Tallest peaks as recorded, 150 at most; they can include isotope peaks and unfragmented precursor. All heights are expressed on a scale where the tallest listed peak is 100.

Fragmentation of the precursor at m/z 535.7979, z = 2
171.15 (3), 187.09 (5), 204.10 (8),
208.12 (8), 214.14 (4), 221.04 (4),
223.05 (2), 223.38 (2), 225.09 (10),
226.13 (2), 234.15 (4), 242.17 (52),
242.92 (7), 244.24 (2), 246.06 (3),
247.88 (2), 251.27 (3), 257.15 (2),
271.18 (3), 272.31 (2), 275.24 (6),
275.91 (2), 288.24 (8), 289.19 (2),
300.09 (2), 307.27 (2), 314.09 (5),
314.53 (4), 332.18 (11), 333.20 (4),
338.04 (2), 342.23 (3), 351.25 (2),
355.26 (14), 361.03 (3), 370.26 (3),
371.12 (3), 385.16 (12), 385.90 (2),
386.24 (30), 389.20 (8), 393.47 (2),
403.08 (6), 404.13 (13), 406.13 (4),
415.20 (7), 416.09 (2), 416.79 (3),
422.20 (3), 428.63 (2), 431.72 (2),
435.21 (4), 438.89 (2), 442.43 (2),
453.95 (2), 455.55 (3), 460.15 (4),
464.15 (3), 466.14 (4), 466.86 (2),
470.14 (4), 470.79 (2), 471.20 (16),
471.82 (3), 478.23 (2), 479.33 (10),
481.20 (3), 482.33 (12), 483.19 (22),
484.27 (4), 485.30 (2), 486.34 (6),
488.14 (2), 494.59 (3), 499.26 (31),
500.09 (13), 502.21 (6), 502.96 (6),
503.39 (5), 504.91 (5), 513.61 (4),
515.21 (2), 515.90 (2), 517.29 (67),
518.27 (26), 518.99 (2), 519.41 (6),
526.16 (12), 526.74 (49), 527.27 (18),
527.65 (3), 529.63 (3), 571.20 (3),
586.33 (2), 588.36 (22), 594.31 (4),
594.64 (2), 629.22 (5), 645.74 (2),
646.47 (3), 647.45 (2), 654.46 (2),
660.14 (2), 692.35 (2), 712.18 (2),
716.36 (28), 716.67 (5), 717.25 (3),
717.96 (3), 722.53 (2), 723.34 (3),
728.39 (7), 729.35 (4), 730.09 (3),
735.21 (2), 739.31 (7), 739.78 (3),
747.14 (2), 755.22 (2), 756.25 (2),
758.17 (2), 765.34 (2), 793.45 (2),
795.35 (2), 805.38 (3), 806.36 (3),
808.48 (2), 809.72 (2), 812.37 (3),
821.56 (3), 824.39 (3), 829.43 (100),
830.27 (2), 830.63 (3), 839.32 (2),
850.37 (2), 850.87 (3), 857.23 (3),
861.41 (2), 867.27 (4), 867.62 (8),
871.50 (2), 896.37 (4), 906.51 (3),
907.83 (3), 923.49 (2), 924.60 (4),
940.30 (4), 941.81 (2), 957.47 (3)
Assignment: LQLQQQQGK (very strong, 99%)
PTMs: none | Mass error: -6.3 ppm | Backbone bonds with an ion: 6 of 8 | Protein match: Vacuolar protein 14 C-terminal Fig4-binding domain-containing protein (AB1Y20_010115, A0AB34K7Z3) | Protein's organism: Prymnesium parvum | Measured neutral mass: 1069.581 Da | Order not fixed by the main ion series: G8-K9
Fragment assignments:
  829.43 y(7)
  242.17 b(2)
  526.74 precursor-H2O++
  716.36 y(6)
  483.19 b(4)
  588.36 y(5)
  355.26 b(3)
  332.18 y(3)
  479.33 y(8)++
  225.09 b(2)-NH3
  204.10 y(2)
  739.31 b(6)
  484.27 b(4) 13C
  214.14 a(2)
  594.31 b(5)-NH3
  906.51 b(8)-H2O
  957.47 y(8)
  830.27 y(7) 13C

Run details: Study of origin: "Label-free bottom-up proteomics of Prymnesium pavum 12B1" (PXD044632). In terms of species, the sample is from Prymnesium parvum. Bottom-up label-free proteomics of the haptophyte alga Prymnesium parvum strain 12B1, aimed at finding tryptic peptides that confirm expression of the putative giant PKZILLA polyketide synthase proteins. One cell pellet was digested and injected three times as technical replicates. Conditions of this sample: strain: 12B1; material: lyophilized cell pellet; extract: tryptic peptides (urea/SDS lysate). The enzyme used for digestion was trypsin. Setup: Orbitrap Fusion, CID. MS2 resolution: low (0.5 m/z tolerance).